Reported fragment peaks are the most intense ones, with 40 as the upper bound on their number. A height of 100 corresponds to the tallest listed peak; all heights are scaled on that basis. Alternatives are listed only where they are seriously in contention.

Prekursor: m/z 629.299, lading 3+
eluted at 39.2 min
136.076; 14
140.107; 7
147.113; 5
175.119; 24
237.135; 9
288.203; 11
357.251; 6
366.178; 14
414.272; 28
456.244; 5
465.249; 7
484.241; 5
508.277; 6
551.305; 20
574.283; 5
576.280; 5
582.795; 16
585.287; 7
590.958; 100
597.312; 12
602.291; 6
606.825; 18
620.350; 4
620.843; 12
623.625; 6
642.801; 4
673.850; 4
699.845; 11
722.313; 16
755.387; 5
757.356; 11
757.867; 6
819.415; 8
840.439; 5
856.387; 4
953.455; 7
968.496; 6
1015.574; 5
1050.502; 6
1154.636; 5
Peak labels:
* 590.958 = y_14+++
* 175.119 = y_1+
* 722.313 = b_6+
* 582.795 = y_9++
* 136.076 = immonium Y
* 699.845 = y_11++
* 757.356 = y_12++
* 585.287 = b_10++
* 953.455 = y_7-NH3+
* 602.291 = y_4+
* 1050.502 = y_8-NH3+
* 623.625 = precursor-NH3+++
* 574.283 = y_9-NH3++
* 576.280 = b_10-H2O++
* 642.801 = b_11++
* 856.387 = b_14++
Peptide call: DTRDYAPPPRDYTYR
P(correct): 90%
Close rivals: -
Chemical formula: C83H120N24O27
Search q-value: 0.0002
Neutral mass: 1884.875 Da

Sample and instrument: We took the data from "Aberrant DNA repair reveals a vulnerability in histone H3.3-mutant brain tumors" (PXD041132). Organism: Homo sapiens. Experimental condition: strain: U2OS; material: cells (histone gel bands from total extract). The digestion used trypsin. Mass spectrometer Q Exactive HF, fragmentation HCD.